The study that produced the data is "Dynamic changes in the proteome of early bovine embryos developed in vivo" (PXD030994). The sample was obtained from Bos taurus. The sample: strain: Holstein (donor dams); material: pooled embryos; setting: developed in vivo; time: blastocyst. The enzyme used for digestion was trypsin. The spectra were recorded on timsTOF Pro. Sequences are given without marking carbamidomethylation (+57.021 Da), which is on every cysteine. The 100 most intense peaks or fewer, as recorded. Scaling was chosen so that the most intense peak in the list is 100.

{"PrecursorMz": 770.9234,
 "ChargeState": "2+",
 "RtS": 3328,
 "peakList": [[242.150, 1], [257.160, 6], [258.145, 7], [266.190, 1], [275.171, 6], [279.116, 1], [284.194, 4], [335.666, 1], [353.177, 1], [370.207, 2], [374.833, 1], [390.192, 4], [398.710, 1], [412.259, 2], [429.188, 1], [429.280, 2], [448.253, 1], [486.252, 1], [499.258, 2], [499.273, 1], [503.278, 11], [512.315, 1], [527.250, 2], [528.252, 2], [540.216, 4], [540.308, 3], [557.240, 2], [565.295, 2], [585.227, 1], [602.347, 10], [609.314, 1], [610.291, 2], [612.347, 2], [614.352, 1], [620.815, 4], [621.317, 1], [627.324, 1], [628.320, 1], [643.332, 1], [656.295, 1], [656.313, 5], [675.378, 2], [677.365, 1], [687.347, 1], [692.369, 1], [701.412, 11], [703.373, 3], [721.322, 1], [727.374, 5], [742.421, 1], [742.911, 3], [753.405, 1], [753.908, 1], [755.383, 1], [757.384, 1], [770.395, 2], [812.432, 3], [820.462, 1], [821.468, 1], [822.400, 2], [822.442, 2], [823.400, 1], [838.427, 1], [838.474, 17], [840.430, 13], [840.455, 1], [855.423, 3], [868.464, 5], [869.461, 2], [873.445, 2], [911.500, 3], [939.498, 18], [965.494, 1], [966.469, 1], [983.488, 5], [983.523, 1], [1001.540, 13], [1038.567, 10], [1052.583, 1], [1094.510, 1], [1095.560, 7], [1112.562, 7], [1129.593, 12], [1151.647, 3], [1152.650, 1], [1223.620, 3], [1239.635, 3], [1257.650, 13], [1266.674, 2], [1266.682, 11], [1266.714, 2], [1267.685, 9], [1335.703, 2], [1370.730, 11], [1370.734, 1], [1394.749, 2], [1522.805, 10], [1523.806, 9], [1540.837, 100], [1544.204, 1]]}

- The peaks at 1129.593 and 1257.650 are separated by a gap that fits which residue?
  That is a gap of 128.057, so it matches glutamine (Q) (residue mass 128.059).

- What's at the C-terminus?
  K = lysine.

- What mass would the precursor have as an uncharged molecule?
  1539.832 Da = 2 × (m/z − 1.00728).

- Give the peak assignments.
  275.171 y2 +QK
390.192 y3 +D
503.278 y4 +L
602.347 y5 +V
701.412 y6 +V
838.474 y7 +H
1001.540 y8 +Y
1129.593 y9 +Q
565.295 y9^2
1257.650 y10 +Q
1370.734 y11 +L
742.421 y12^2 +L
284.194 b3 +GLL
412.259 b4 +Q
540.308 b5 +Q
703.373 b6 +Y
840.430 b7 +H
939.498 b8 +V
1038.567 b9 +V
1151.647 b10 +L
1266.682 b11 +D
1394.749 b12 +Q
257.160 y2-H2O
258.145 y2-NH3
486.252 y4-NH3
820.462 y7-H2O
983.523 y8-H2O
1112.562 y9-NH3
1239.635 y10-H2O
620.815 y10-NH3^2
677.365 y11-NH3^2
266.190 b3-H2O
512.315 a5
675.378 a6
812.432 a7
911.500 a8
1540.837 prec
242.150 internal LQ
370.207 internal LQQ
429.188 internal QYH
528.252 internal QYHV
557.240 internal QQYH
621.317 y10-NH3^2+i
821.468 y7-H2O+i
1152.650 b10+i
1267.685 b11+i

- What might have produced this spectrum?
    GLLQQYHVVLDQK - 99%